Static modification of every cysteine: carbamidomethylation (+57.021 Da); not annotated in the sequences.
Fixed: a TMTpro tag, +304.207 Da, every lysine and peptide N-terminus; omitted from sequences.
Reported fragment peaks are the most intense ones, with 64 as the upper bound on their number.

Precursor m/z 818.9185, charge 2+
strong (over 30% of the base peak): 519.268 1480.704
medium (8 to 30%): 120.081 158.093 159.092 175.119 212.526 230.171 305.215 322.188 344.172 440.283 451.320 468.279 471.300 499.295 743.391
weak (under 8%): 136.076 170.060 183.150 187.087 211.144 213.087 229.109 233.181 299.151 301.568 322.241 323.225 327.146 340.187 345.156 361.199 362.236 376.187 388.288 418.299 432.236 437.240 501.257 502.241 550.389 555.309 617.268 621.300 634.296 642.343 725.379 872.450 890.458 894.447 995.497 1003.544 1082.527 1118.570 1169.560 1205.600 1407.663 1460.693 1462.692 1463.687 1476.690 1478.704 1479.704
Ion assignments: 120.08 is imm F, 136.08 is imm Y, 158.09 is y(1)-NH3, 159.09 is imm W, 175.12 is y(1), 305.22 is tag ion, 327.15 is internal-SAW-H2O, 344.17 is y(2)-NH3, 345.16 is internal-SAW, 361.20 is y(2), 376.19 is internal-FLD, 432.24 is y(3), 440.28 is a(1), 468.28 is b(1), 501.26 is y(4)-H2O, 502.24 is y(4)-NH3, 519.27 is y(4), 555.31 is b(2), 617.27 is y(5)-NH3, 634.30 is y(5), 642.34 is b(3), 725.38 is b(4)-H2O, 743.39 is b(4), 872.45 is b(5)-H2O, 890.46 is b(5), 894.45 is y(7), 995.50 is y(8), 1003.54 is b(6), 1082.53 is y(9), 1118.57 is b(7), 1169.56 is y(10), 1205.60 is b(8)
Proposed peptide: YSSTFLDSAWR (prob. 99%)
Modifications: only the fixed ones | Monoisotopic mass: 1635.8218 Da | Explained intensity: 59% | Bonds covered: 10 of 10 | Source protein: Phosphofurin acidic cluster sorting protein 1 (Pacs1, O88588) | Protein's organism: Rattus norvegicus | Observed mass: 1635.822 Da | Residues the ladder does not order: none

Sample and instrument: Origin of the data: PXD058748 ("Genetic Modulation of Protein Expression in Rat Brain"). The sample was obtained from Rattus norvegicus. Experimental condition: material: whole brain. Protease used: trypsin. Setup: Orbitrap Fusion, HCD.